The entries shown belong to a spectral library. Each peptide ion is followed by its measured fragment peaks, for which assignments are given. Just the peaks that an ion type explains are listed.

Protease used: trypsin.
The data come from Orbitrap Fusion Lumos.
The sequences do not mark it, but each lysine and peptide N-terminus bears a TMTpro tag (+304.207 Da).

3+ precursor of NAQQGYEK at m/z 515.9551
136.076 668 imm(Y)
281.679 76 y2-18^2+
305.214 178 tag ion
391.264 42 a1
419.257 999 b1
451.320 861 y1
455.753 74 y5-18^2+
462.300 163 a2
490.294 742 b2
562.352 255 y2-18
580.362 869 y2
590.356 144 a3
601.328 37 b3-17
618.353 748 b3
718.415 28 a4
743.427 201 y3
746.410 128 b4
786.407 134 b5-17
800.447 312 y4
803.432 360 b5
910.499 26 y5-18
911.483 44 y5-17
928.511 22 y5
966.493 20 b6
Chance of being right: 0.99

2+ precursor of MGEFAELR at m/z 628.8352
120.080 132 imm(F)
175.118 530 y1
271.176 181 y2-17
288.202 999 y2
305.214 224 tag ion
334.140 41 internal-GEF
348.155 58 internal-EFA
408.259 59 a1
417.244 60 y3
436.255 155 b1
488.281 58 y4
493.277 69 b2
594.324 49 a3
622.318 451 b3
635.348 346 y5
741.390 51 a4
764.391 45 y6
769.386 398 b4
821.413 237 y7
840.423 361 b5
941.473 93 a6
969.465 629 b6
Chance of being right: 0.99

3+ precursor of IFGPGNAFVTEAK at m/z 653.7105
120.081 419 imm(F)
201.123 69 internal-VT
203.102 93 internal-TE-28
231.097 89 internal-TE
269.124 271 internal-PGN
305.214 145 tag ion
326.146 153 internal-GPGN
340.161 84 internal-PGNA
390.303 105 a1
418.299 624 b1
451.320 786 y1
522.357 999 y2
565.366 614 b2
622.389 962 b3
633.395 102 y3-18
651.400 415 y3
752.447 881 y4
776.463 277 b5
851.515 256 y5
862.509 56 a6
890.505 385 b6
933.548 73 a7
961.542 774 b7
998.587 60 y6
1080.609 78 a8
1108.609 216 b8
Chance of being right: 0.99

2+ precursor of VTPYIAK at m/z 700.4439
305.215 412 tag ion
376.289 439 a1
404.283 988 b1
451.320 974 y1
477.337 96 a2
487.320 92 b2-18
505.331 987 b2
522.358 714 y2
635.441 344 y3
765.443 370 b4
798.505 117 y4
850.540 117 a5
878.530 383 b5
895.557 999 y5
949.568 199 b6
996.608 597 y6
Chance of being right: 0.99

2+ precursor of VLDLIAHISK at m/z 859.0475
305.215 223 tag ion
376.286 233 a1
404.283 551 b1
451.321 323 y1
517.367 272 b2
538.352 999 y2
632.394 852 b3
651.435 506 y3
657.405 65 y9^2+
717.483 84 a4
745.477 721 b4
788.495 614 y4
929.600 803 b6
972.616 247 y6
1038.662 124 a7
1066.660 544 b7
1085.699 333 y7
1179.738 205 b8
1200.732 212 y8
1313.817 247 y9
Chance of being right: 0.99